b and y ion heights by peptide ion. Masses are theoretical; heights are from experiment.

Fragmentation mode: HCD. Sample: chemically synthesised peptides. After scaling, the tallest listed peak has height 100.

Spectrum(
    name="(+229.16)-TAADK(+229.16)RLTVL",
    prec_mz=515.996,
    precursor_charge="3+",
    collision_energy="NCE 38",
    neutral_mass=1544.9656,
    mz_values=[231.1703,331.2179,402.2550,473.2921,479.8342,588.3190,608.3848],
    intensity_values=[3,7,7,13,100,53,7],
    ion=["y2","b1","b2","b3","y6^2","b4","y9^2"]
)

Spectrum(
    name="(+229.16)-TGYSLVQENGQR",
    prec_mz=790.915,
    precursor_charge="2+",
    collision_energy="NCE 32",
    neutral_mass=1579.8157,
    mz_values=[175.1190,303.1775,331.2179,360.1990,388.2393,474.2419,551.3027,603.2845,638.3347,731.3431,751.4188,830.4115,850.4872,943.4955,978.5458,1030.5276,1107.5884,1193.5909,1221.6312,1250.6124,1278.6527,1406.7113],
    intensity_values=[71,4,65,15,33,91,52,16,54,41,86,36,100,21,43,50,55,24,17,67,12,28],
    ion=["y1","y2","b1","y3","b2","y4","b3","y5","b4","y6","b5","y7","b6","y8","b7","y9","b8","y10","b9","y11","b10","b11"]
)

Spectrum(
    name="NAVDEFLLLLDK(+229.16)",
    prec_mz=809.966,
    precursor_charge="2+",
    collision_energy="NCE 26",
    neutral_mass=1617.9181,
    mz_values=[186.0873,285.1557,376.2757,400.1827,491.3027,529.2253,604.3867,676.2937,717.4708,789.3777,830.5549,902.4618,943.6389,1015.5459,1090.7074,1128.6299,1219.7500,1243.6569,1334.7769],
    intensity_values=[13,21,56,6,84,8,100,17,94,19,67,25,35,21,18,4,7,8,27],
    ion=["b2","b3","y1","b4","y2","b5","y3","b6","y4","b7","y5","b8","y6","b9","y7","b10","y8","b11","y9"]
)

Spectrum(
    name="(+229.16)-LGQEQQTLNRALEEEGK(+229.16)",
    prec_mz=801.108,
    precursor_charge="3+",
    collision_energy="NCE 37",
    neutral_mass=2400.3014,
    mz_values=[343.2543,376.2757,400.2757,433.2972,528.3343,562.3398,657.3769,691.3824,699.3885,785.4355,820.4250,855.9705,913.4941,920.4918,933.5090,1001.5237,1004.5461,1014.5417,1030.0345,1127.6259,1241.6687],
    intensity_values=[100,85,55,88,69,47,76,48,16,44,38,8,44,10,32,10,34,31,22,15,23],
    ion=["b1","y1","b2","y2","b3","y3","b4","y4","b10^2","b5","y5","b13^2","b6","b14^2","y6","y15^2","y7","b7","y16^2","b8","b9"]
)

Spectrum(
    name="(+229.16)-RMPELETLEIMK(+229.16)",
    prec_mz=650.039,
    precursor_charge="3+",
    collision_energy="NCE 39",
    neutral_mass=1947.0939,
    mz_values=[193.6393,254.1617,259.1595,372.2072,376.2757,386.2713,428.7492,493.2705,507.3162,517.3118,543.7944,600.3364,620.4003,664.8577,721.3997,743.4072,749.4429,856.4912,862.5269,963.5746,985.5338,1086.5815,1092.6172,1199.6655,1328.7081],
    intensity_values=[7,3,1,39,90,13,12,59,100,5,56,27,55,55,11,10,45,4,12,8,11,7,3,2,8],
    ion=["b1^2","y2^2","b2^2","b4^2","y1","b1","b5^2","b6^2","y2","b2","b7^2","b8^2","y3","b9^2","b10^2","b4","y4","b5","y5","y6","b6","b7","y7","b8","b9"]
)

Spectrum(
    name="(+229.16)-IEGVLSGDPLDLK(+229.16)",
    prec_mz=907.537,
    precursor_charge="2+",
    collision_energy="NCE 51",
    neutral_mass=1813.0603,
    mz_values=[343.2543,376.2757,472.2969,489.3598,529.3184,604.3867,628.3867,717.4708,741.4708,814.5236,828.5028,1000.5513],
    intensity_values=[60,38,77,40,100,7,36,2,8,7,2,4],
    ion=["b1","y1","b2","y2","b3","y3","b4","y4","b5","y5","b6","b8"]
)

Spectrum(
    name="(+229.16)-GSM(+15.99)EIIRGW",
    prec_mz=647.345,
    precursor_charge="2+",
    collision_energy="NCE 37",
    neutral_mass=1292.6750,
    mz_values=[205.0972,262.1186,287.1917,374.2237,418.2197,516.7891,521.2591,531.3038,545.2999,644.3879,650.3017,763.3857,773.4304,876.4698],
    intensity_values=[28,53,28,28,22,19,9,28,22,84,100,53,44,22],
    ion=["y1","y2","b1","b2","y3","b7^2","b3","y4","b8^2","y5","b4","b5","y6","b6"]
)

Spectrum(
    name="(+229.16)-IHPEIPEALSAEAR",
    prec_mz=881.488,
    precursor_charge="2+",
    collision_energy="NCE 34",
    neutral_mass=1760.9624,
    mz_values=[175.1190,246.1561,343.2543,446.2358,480.3132,523.2976,558.8162,615.3582,641.8355,646.3519,706.4086,710.3650,717.3890,758.9141,819.4926,943.4843,1045.5880,1056.5684,1185.6110,1229.7091,1282.6637,1419.7227,1516.8209],
    intensity_values=[10,23,66,2,79,3,7,3,3,2,12,18,12,3,19,39,3,15,9,2,100,32,5],
    ion=["y1","y2","b1","y4","b2","b7^2","b8^2","b9^2","y12^2","y6","b4","y13^2","y7","b12^2","b5","y9","b7","y10","y11","b9","y12","y13","b12"]
)

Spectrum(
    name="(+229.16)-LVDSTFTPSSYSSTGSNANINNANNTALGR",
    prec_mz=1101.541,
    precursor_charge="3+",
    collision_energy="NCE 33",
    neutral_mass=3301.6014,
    mz_values=[175.1190,232.1404,343.2543,345.2245,416.2616,442.3227,517.3093,557.3496,631.3522,644.3817,816.4323,892.4977,930.4752,993.5454,1044.5181,1157.6022,1177.6302,1264.6622,1271.6451,1342.6823],
    intensity_values=[7,40,7,20,20,7,13,27,13,7,20,40,20,100,53,13,7,7,20,7],
    ion=["y1","y2","b1","y3","y4","b2","y5","b3","y6","b4","y8","b6","y9","b7","y10","y11","b9","b10","y12","y13"]
)

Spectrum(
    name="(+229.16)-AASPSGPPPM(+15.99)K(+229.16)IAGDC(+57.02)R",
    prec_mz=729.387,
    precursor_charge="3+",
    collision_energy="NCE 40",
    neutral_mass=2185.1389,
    mz_values=[175.1190,301.2073,335.1496,372.2444,459.2765,507.1980,524.7922,578.2351,643.3613,691.3192,700.3827,797.4355,926.5056,1048.5770,1195.6124,1292.6653],
    intensity_values=[13,24,100,28,47,4,2,6,12,6,52,3,1,3,1,1],
    ion=["y1","b1","y2","b2","b3","y4","y7^2","y5","b5","y6","b6","b7","b15^2","y7","y8","y9"]
)

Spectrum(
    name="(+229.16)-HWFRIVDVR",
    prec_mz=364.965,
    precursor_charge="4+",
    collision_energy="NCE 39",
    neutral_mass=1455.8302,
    mz_values=[175.1190,184.1182,274.1874,277.1579,286.1642,367.2291,379.2376,389.2143,428.7426,452.7718,485.2846,488.2827,545.8115,553.3084,601.3668,700.3768],
    intensity_values=[26,10,100,3,4,26,1,7,8,6,1,2,2,3,5,1],
    ion=["y1","b1^2","y2","b2^2","b4^3","b1","y6^2","y3","b4^2","y7^2","b5^2","y4","y8^2","b2","y5","b3"]
)

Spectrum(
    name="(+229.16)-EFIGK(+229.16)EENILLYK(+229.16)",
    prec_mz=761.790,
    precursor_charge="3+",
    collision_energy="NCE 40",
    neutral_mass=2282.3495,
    mz_values=[359.2128,376.2757,506.2812,517.3259,539.3391,581.8472,619.3653,646.3685,652.4232,676.3867,703.3900,759.9321,765.5072,804.4922,816.4741,833.0030,873.0161,878.5912,889.5450,954.5478,963.0792,992.6342,1033.6447,1121.6768,1162.6873,1291.7299,1405.7727,1518.8568,1631.9409,1664.9988],
    intensity_values=[45,51,40,8,60,16,23,29,45,9,100,45,38,6,35,12,10,9,6,3,8,9,3,7,4,4,10,2,2,1],
    ion=["b1","y1","b2","b5^2","y2","b6^2","b3","b7^2","y3","b4","b8^2","b9^2","y4","y9^2","b10^2","y10^2","b11^2","y5","y11^2","b12^2","y12^2","y6","b5","y7","b6","b7","b8","b9","b10","y10"]
)

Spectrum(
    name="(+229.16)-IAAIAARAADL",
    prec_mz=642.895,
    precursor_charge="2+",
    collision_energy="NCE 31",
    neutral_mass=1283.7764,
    mz_values=[343.2543,448.7976,577.3481,598.4125,942.5367],
    intensity_values=[17,8,100,8,17],
    ion=["b1","b7^2","b10^2","b4","y10"]
)

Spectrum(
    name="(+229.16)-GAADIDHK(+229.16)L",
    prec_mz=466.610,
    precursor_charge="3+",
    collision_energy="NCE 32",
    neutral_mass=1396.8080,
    mz_values=[132.1019,287.1917,313.7130,358.2288,371.2265,427.7685,429.2659,455.2350,485.2820,489.3598,544.2928,556.3191,626.4187,657.3769,741.4457,772.4039],
    intensity_values=[1,1,38,5,16,17,18,25,1,62,100,2,19,11,11,67],
    ion=["y1","b1","y3^2","b2","y4^2","y5^2","b3","b7^2","y6^2","y2","b4","y8^2","y3","b5","y4","b6"]
)